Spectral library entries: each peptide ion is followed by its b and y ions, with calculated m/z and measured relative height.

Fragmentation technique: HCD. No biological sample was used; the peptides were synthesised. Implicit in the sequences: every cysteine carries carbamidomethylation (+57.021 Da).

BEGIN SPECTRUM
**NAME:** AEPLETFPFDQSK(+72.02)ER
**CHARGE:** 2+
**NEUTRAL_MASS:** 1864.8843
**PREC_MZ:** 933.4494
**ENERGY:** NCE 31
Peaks
175.119  18 y1
201.087  14 b2
298.140  19 b3
304.162  1 y2
411.224  7 b4
504.278  2 y3
539.762  8 y8++
540.266  8 b5
591.310  4 y4
613.296  2 y9++
641.314  5 b6
719.368  23 y5
788.383  5 b7
833.410  4 y13++
834.395  12 y6
981.464  8 y7
1078.516  100 y8
1147.531  1 b10
1225.585  21 y9
1326.632  33 y10
1455.675  10 y11
1568.759  3 y12
1665.812  1 y13
END SPECTRUM

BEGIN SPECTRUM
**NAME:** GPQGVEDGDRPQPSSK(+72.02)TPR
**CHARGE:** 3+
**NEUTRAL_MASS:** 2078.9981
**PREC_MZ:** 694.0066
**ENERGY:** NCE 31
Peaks
155.081  24 b2
175.119  20 y1
272.172  10 y2
283.140  14 b3
287.171  1 y4++
340.162  12 b4
373.219  1 y3
374.203  1 y6++
439.230  4 b5
554.755  2 b11++
568.273  2 b6
613.336  22 y10++
660.367  2 y5
670.849  4 y11++
683.299  2 b7
699.360  35 y12++
747.400  3 y6
756.874  20 y13++
821.395  79 y14++
844.452  6 y7
870.929  25 y15++
899.440  100 y16++
963.469  21 y17++
972.511  1 y8
1011.996  1 y18++
1069.564  5 y9
1236.560  1 b12
END SPECTRUM

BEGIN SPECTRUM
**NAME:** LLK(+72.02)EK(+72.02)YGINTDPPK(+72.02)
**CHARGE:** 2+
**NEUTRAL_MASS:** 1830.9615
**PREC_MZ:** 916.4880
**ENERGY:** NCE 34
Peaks
219.134  7 y1
227.175  7 b2
316.187  52 y2
413.239  100 y3
427.292  8 b3
528.266  2 y4
756.450  2 b5
976.535  2 b7
END SPECTRUM

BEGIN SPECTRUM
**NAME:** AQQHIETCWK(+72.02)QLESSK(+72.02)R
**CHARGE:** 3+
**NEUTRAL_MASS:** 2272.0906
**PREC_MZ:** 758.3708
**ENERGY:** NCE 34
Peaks
175.119  37 y1
200.103  6 b2
233.114  3 b4++
328.162  4 b3
375.235  6 y2
462.267  18 y3
465.220  14 b4
549.299  68 y4
578.305  22 b5
678.342  95 y5
707.347  23 b6
791.426  98 y6
808.395  15 b7
919.484  100 y7
1119.600  26 y8
END SPECTRUM

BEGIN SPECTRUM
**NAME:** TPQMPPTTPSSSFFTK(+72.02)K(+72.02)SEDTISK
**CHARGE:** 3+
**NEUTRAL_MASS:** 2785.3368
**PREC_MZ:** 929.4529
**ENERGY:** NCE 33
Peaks
147.113  100 y1
199.108  37 b2
234.145  74 y2
448.277  36 y4
458.207  34 b4
753.360  36 b7
779.378  60 y7
854.408  54 b8
979.494  67 y8
1179.610  41 y9
1280.658  78 y10
1427.726  27 y11
END SPECTRUM

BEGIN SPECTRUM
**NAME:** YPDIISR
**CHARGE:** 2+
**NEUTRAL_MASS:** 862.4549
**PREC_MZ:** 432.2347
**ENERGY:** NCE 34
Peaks
175.119  35 y1
261.123  4 b2
262.151  14 y2
350.703  34 y6++
375.235  32 y3
376.150  3 b3
488.319  61 y4
603.346  100 y5
700.399  55 y6
END SPECTRUM

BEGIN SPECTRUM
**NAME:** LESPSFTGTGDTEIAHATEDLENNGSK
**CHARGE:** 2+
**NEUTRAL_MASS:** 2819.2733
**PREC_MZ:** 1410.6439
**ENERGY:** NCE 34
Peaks
243.134  56 b2
291.166  75 y3
330.166  46 b3
519.252  57 y5
648.295  81 y6
761.379  57 y7
1106.496  51 y10
1177.533  100 y11
END SPECTRUM

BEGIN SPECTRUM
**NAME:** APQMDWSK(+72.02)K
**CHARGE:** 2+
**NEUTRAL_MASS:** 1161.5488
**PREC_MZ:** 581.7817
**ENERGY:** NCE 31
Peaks
147.113  27 y1
169.097  31 b2
297.156  12 b3
310.674  1 y4++
347.229  17 y2
428.196  5 b4
434.261  27 y3
497.737  3 y7++
508.729  1 b8++
543.223  6 b5
546.263  100 y8++
620.340  28 y4
729.302  1 b6
735.367  31 y5
816.334  1 b7
866.408  55 y6
994.466  32 y7
1016.451  1 b8
1091.519  4 y8
END SPECTRUM

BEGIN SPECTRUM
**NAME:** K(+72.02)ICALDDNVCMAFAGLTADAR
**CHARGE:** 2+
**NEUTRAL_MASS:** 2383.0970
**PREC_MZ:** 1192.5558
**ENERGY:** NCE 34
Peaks
175.119  23 y1
246.156  100 y2
314.207  32 b2
361.183  10 y3
432.220  9 y4
533.268  24 y5
646.352  5 y6
703.373  28 y7
774.410  26 y8
921.479  34 y9
992.516  21 y10
1123.556  18 y11
END SPECTRUM

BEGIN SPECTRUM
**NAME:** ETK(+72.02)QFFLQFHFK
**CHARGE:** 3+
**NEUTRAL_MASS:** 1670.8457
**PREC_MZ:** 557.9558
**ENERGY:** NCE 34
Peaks
147.113  24 y1
231.098  11 b2
280.140  3 b4++
289.658  4 y4++
294.181  57 y2
410.229  10 y6++
427.208  6 b6++
431.240  72 y3
483.763  7 y7++
559.272  13 b4
578.309  71 y4
706.367  79 y5
819.451  100 y6
853.409  5 b6
966.520  42 y7
1113.588  19 y8
END SPECTRUM

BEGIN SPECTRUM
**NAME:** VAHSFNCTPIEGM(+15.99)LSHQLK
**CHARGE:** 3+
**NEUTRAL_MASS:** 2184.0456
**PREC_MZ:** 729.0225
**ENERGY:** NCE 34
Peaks
147.113  100 y1
171.113  18 b2
260.197  20 y2
308.172  62 b3
328.661  10 b6++
388.255  23 y3
395.204  22 b4
525.314  32 y4
542.272  17 b5
612.346  47 y5
634.837  48 y11++
656.315  37 b6
725.430  31 y6
872.466  14 y7
929.487  64 y8
1058.530  86 y9
1171.614  15 y10
1268.667  74 y11
END SPECTRUM

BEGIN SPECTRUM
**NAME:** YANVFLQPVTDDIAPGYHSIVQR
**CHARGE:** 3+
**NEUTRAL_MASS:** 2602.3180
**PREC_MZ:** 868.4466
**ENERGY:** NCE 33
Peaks
175.119  18 y1
235.108  17 b2
303.178  5 y2
349.151  37 b3
370.214  2 y6++
402.246  7 y3
448.219  11 b4
451.746  1 y7++
480.257  1 y8++
515.330  3 y4
528.783  16 y9++
564.301  5 y10++
595.287  4 b5
602.362  10 y5
620.844  3 y11++
678.357  2 y12++
708.372  4 b6
735.870  1 y13++
739.421  10 y6
786.394  5 y14++
835.928  3 y15++
836.430  4 b7
884.455  23 y16++
902.484  4 y7
948.484  2 y17++
959.506  8 y8
1056.558  100 y9
1078.560  4 y19++
1127.596  41 y10
1240.680  14 y11
1355.707  8 y12
1470.734  7 y13
1571.781  15 y14
1670.850  2 y15
1767.902  11 y16
END SPECTRUM

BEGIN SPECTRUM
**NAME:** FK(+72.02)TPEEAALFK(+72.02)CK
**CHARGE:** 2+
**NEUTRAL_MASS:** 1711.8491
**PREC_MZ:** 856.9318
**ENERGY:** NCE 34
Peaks
147.113  29 y1
348.192  100 b2
449.239  68 b3
507.260  32 y3
530.271  7 b9++
END SPECTRUM

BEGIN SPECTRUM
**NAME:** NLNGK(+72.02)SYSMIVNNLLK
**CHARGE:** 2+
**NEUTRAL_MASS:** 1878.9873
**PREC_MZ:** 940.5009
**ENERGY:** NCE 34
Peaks
147.113  38 y1
228.134  100 b2
260.197  22 y2
342.177  46 b3
373.281  21 y3
399.199  21 b4
487.324  34 y4
599.315  10 b5
601.367  56 y5
700.435  61 y6
813.519  34 y7
936.442  9 b8
944.560  28 y8
1031.592  77 y9
1194.655  44 y10
1281.687  93 y11
1481.803  14 y12
1538.825  34 y13
1652.868  14 y14
END SPECTRUM